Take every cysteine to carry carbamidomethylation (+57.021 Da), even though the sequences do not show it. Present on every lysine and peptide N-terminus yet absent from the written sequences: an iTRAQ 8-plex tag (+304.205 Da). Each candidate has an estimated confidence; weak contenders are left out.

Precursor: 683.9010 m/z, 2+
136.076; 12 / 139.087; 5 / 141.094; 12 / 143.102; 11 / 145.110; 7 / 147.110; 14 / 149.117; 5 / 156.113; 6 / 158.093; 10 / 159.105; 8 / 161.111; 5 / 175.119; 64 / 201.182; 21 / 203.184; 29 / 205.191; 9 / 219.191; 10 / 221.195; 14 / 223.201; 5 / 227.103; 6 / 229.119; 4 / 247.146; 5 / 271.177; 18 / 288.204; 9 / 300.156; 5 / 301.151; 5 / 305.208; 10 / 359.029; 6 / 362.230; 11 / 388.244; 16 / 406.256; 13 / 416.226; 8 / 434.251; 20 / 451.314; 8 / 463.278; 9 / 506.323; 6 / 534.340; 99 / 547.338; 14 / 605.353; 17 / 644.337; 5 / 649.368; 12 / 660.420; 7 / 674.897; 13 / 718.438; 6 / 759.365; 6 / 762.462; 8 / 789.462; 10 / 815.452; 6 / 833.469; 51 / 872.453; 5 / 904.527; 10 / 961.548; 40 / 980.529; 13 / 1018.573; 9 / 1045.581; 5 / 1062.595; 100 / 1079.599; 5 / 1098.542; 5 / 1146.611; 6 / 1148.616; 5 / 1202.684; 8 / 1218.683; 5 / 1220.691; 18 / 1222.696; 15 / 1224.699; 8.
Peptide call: TGAALDFVLR
P(correct): 0.99
Mods: only the fixed ones
Elemental formula: C55[13C]7H103N16[15N]O17
Theoretical neutral mass: 1365.7923 Da
Bonds covered: 8 of 9
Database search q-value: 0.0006
Observed mass: 1365.787 Da
Termini: one end was not made by the enzyme
What each peak is: 175.119 -> y(1), 288.204 -> y(2), 534.340 -> y(4), 649.368 -> y(5), 762.462 -> y(6), 904.527 -> y(8), 961.548 -> y(9), 406.256 -> b(1), 463.278 -> b(2), 605.353 -> b(4), 718.438 -> b(5), 833.469 -> b(6), 980.529 -> b(7), 1079.599 -> b(8), 158.093 -> y(1)-NH3, 271.177 -> y(2)-NH3, 815.452 -> b(6)-H2O, 506.323 -> a(3), 674.897 -> prec-H2O^2+, 229.119 -> internal LD, 247.146 -> internal FV, 300.156 -> internal ALD

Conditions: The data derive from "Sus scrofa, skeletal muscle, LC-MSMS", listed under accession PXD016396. Derived from Sus scrofa domesticus. Muscle lysed in SDS/urea buffer with PMSF, reduced with TCEP, alkylated with iodoacetamide, trypsin digested, iTRAQ 8-plex labelled, pooled and fractionated; nano-LC-MS/MS on an Orbitrap instrument. The protease used was trypsin. These are HCD spectra acquired on Orbitrap Fusion.